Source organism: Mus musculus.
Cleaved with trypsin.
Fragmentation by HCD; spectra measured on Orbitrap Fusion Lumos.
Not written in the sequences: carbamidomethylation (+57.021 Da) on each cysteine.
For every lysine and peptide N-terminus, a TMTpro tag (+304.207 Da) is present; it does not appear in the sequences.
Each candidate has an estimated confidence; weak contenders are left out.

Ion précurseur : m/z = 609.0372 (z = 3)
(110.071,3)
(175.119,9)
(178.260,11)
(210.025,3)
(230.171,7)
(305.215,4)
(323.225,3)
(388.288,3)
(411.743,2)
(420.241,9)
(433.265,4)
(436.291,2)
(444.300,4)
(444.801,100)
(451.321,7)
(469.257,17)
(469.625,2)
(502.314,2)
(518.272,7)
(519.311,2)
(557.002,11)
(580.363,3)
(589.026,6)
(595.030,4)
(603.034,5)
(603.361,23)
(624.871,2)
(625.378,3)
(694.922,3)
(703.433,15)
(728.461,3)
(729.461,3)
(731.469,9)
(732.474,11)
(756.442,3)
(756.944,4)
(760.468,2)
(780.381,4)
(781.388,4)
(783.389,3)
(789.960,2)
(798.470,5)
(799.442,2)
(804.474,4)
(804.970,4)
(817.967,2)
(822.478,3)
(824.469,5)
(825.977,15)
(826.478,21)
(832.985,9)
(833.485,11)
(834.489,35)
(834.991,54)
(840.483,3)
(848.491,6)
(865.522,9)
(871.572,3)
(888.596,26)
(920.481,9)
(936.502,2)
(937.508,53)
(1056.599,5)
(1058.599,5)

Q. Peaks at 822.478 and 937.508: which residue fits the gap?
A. A difference of 115.030 is observed; it matches aspartate (D), residue mass 115.027.

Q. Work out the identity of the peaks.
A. 175.119 y1 +R | 888.596 y5 | 444.801 y5(2+) | 502.314 y6(2+) +D | 580.363 y7(2+) +R | 703.433 y9(2+) +VF | 420.241 b1 +D | 519.311 b2 +V | 822.478 b4 +FR | 411.743 b4(2+) | 937.508 b5 +D | 469.257 b5(2+) | 871.572 y5-NH3 | 436.291 y5-NH3(2+) | 694.922 y9-NH3(2+) | 804.474 b4-H2O | 920.481 b5-NH3 | 603.034 prec-H2O(3+) | 603.361 prec-NH3(3+) | 518.272 VFRD internal | 305.215 whole tag

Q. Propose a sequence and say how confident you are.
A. DVFRDPALKR, 0.99